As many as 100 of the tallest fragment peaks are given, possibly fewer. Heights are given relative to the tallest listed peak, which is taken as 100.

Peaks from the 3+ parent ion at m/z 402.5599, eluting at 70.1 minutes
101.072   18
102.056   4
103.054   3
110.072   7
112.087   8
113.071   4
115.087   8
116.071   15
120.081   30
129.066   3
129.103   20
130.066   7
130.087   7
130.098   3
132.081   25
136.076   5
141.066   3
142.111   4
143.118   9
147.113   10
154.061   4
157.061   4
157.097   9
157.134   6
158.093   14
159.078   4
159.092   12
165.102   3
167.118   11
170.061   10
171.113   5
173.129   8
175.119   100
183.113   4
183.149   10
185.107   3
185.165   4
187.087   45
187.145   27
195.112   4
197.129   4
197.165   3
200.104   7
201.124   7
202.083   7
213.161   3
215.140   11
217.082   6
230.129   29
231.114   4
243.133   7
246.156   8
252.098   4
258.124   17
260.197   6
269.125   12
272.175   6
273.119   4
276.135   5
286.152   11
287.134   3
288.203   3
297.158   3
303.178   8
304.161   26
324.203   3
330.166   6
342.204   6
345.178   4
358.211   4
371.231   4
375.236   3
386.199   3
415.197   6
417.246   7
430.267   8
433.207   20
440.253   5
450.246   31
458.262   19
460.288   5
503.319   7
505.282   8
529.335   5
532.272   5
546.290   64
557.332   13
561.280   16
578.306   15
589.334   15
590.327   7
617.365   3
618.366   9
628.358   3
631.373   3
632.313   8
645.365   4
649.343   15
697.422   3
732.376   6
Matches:
  KSEIVAQFQR: 99%
Molecular formula: C53H88N16O16; Precursor error: +1.2 ppm; Backbone bonds with an ion: 7 of 9; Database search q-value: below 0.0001; Protein match: Small ribosomal subunit protein uS15 (rpsO, Q7WCP9); Protein positions: 8-17; Taxon: Bordetella bronchiseptica; Neutral mass: 1204.658 Da; Residues whose order the peaks leave open: K1-E3
Labelled peaks:
- y1, 175.119
- y2, 303.178
- y3, 450.246
- y4, 578.306
- y5, 649.343
- b3, 345.178
- b4, 458.262
- b5, 557.332
- y1-NH3, 158.093
- y2-NH3, 286.152
- y4-NH3, 561.280
- y5-NH3, 632.313
- b4-H2O, 440.253
- a4, 430.267
- a5, 529.335
- int. SEI, 330.166
- int. EIV, 342.204
- imm. Q, 101.072
- imm. E, 102.056
- imm. R-NH3, 112.087
- imm. F, 120.081

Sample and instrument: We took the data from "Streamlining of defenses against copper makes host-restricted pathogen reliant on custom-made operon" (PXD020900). Sampled organism(s): Bordetella bronchiseptica. Sample conditions: material: cells; medium: Stainer-Scholte medium. Protease: trypsin. Run on Q Exactive.